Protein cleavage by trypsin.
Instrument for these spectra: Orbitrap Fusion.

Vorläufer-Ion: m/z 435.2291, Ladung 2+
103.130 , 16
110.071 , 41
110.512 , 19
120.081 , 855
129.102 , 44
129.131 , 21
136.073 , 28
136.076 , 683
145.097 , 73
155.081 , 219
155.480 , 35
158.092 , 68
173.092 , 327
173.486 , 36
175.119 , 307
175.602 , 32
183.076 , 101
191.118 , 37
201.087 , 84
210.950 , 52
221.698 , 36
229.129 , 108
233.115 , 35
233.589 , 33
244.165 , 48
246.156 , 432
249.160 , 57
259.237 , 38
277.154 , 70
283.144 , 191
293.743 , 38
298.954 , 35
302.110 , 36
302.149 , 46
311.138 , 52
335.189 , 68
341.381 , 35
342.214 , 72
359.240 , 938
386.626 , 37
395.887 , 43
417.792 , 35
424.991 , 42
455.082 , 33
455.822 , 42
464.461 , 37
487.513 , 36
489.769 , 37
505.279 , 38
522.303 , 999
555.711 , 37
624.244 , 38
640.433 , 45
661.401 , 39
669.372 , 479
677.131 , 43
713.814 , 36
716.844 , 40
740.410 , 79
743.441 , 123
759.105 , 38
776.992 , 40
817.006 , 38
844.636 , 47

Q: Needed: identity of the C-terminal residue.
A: The residue is arginine (R).

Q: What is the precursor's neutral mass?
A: Evaluating 2 × (m/z − 1.00728) gives 868.444 Da.

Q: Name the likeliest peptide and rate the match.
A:
* EAFYLAR 99%

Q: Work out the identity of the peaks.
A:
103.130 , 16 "?"
110.071 , 41 "?"
110.512 , 19 "?"
120.081 , 855 "F immonium"
129.102 , 44 "?"
129.131 , 21 "?"
136.073 , 28 "?"
136.076 , 683 "Y immonium"
145.097 , 73 "?"
155.081 , 219 "?"
155.480 , 35 "?"
158.092 , 68 "y1-NH3"
173.092 , 327 "a2"
173.486 , 36 "?"
175.119 , 307 "y1"
175.602 , 32 "?"
183.076 , 101 "b2-H2O"
191.118 , 37 "?"
201.087 , 84 "b2"
210.950 , 52 "?"
221.698 , 36 "?"
229.129 , 108 "y2-NH3"
233.115 , 35 "?"
233.589 , 33 "?"
244.165 , 48 "?"
246.156 , 432 "y2"
249.160 , 57 "internal YL-CO"
259.237 , 38 "?"
277.154 , 70 "internal YL"
283.144 , 191 "internal FY-CO"
293.743 , 38 "?"
298.954 , 35 "?"
302.110 , 36 "?"
302.149 , 46 "?"
311.138 , 52 "internal FY"
335.189 , 68 "y5²⁺"
341.381 , 35 "?"
342.214 , 72 "y3-NH3"
359.240 , 938 "y3"
386.626 , 37 "?"
395.887 , 43 "?"
417.792 , 35 "?"
424.991 , 42 "?"
455.082 , 33 "?"
455.822 , 42 "?"
464.461 , 37 "?"
487.513 , 36 "?"
489.769 , 37 "?"
505.279 , 38 "y4-NH3"
522.303 , 999 "y4"
555.711 , 37 "?"
624.244 , 38 "?"
640.433 , 45 "?"
661.401 , 39 "?"
669.372 , 479 "y5"
677.131 , 43 "?"
713.814 , 36 "?"
716.844 , 40 "?"
740.410 , 79 "y6"
743.441 , 123 "?"
759.105 , 38 "?"
776.992 , 40 "?"
817.006 , 38 "?"
844.636 , 47 "?"

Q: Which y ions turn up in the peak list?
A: y1, y2, y3, y4, y5 and y6.

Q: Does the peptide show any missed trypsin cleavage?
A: No.

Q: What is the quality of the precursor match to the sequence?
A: Calc. m/z 435.2294, error -0.8 ppm.

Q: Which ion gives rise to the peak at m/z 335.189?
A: Peak at m/z 335.189, assigned y5²⁺: the last 5 residues (FYLAR), charge 2+.